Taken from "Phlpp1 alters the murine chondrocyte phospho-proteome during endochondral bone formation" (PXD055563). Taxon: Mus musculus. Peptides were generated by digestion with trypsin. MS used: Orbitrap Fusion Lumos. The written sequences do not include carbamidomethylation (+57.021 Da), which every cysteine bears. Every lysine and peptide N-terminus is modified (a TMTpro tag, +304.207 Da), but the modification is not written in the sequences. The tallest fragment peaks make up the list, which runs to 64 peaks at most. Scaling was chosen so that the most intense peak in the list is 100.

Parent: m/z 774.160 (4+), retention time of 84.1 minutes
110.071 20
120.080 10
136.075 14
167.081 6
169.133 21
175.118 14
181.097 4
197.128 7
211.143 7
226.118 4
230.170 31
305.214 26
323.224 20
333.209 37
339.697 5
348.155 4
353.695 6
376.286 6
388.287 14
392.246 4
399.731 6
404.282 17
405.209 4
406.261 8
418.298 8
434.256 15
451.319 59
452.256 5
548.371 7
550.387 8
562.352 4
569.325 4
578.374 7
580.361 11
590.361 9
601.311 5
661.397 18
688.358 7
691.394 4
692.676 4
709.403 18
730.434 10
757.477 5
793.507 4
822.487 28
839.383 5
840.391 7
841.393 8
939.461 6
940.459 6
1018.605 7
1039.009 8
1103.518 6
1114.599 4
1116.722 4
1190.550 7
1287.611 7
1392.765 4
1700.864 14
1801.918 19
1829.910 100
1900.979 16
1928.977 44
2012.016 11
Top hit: VWAHYEERPVEEVM(ox)PVLEEK
ID confidence: high
Lower-ranked matches: nothing close
Mods: oxidation on M14
Molecular formula: C128[13C]14H219N29[15N]4O41S
Backbone bonds with an ion: 13 of 19
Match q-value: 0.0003
From protein: Staphylococcal nuclease domain-containing protein 1 (Snd1, Q78PY7)
Location: 657-676
Species: Mus musculus
Order not fixed by the main ion series: Y5-R8, P9-E11, P15-V16
Assigned peaks: 451.319 (y1); 580.361 (y2); 709.403 (y3); 822.487 (y4); 1018.605 (y6); 404.282 (b1); 590.361 (b2); 661.397 (b3); 399.731 (b4++); 688.358 (b8++); 1700.864 (b11); 1829.910 (b12); 1928.977 (b13); 692.676 (b14+++); 562.352 (y2-H2O); 691.394 (y3-H2O); 2012.016 (b14-CH4SO); 376.286 (a1); 1801.918 (a12); 1900.979 (a13); 169.133 (int(PV-CO)); 197.128 (int(PV)); 110.071 (imm H); 136.075 (imm Y); 305.214 (cleaved tag)